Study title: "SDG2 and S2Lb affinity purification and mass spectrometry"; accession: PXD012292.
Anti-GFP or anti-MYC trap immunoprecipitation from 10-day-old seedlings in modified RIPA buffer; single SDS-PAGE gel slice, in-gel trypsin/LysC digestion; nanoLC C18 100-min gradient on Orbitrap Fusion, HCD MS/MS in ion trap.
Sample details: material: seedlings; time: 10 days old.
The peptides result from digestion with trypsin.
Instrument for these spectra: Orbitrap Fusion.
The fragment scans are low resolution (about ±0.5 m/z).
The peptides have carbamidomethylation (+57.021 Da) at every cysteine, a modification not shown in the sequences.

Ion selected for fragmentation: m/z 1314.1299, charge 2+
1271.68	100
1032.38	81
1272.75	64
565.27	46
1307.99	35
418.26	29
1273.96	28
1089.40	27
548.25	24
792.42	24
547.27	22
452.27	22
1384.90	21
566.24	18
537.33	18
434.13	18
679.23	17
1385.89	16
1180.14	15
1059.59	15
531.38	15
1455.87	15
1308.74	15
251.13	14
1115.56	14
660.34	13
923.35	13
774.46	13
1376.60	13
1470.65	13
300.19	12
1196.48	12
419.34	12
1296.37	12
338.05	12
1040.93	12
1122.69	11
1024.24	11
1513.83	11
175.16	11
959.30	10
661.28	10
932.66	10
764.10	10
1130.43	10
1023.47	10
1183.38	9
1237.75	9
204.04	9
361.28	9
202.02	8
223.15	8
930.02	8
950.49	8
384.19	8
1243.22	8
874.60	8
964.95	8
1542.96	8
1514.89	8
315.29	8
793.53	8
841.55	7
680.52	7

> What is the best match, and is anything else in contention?
SYSNIPTTSYELPDGQTLEIGADR [high]

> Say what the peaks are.
1271.68 (y12), 1032.38 (y19 2+), 1272.75 (y12 M+1), 565.27 (b5), 418.26 (y4), 548.25 (b5-NH3), 547.27 (b5-H2O), 452.27 (b4), 1384.90 (y13), 566.24 (b5 M+1), 537.33 (a5), 434.13 (b4-H2O), 1385.89 (y13 M+1), 1059.59 (y10), 531.38 (y5), 251.13 (b2), 660.34 (y6), 338.05 (b3), 1513.83 (y14), 175.16 (y1), 361.28 (y3), 223.15 (a2), 874.60 (y8), 1514.89 (y14 M+1)

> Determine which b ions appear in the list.
b2, b3, b4 and b5.

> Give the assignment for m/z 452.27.
m/z 452.27 = b4; the first 4 residues (SYSN), charge 1+.